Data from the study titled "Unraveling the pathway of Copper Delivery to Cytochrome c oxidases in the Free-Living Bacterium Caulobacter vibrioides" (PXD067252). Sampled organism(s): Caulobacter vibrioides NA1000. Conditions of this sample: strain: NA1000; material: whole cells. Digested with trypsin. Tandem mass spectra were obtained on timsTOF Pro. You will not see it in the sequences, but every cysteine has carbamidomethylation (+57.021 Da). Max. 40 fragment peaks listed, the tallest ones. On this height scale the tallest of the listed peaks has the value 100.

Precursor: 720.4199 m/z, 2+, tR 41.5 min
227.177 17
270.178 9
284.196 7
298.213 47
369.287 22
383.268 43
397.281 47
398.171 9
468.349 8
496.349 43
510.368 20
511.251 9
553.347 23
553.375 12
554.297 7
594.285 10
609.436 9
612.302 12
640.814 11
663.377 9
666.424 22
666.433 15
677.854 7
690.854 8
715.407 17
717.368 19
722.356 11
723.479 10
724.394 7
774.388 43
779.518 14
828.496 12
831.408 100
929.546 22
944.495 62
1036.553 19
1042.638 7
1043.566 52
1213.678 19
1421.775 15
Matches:
#1 LIAVVLGGPSTAWR | 0.99
Calculated mass: 1438.8296 Da
Error: -3.0 ppm
Matched intensity: 63%
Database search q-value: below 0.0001
Protein: D-alanyl-D-alanine serine-type carboxypeptidase CrbA (crbA, A0A0H3C8K5)
Taxon: Caulobacter vibrioides
Stretches of unproven order: P9-R14
Labelled peaks: 227.177 b2+, 284.196 internal-IAV, 298.213 b3+, 369.287 a4+, 383.268 internal-IAVV, 397.281 b4+, 496.349 b5+, 609.436 b6+, 717.368 y6+, 723.479 b8+, 774.388 y7+, 831.408 y8+, 944.495 y9+, 1043.566 y10+, 1213.678 y12+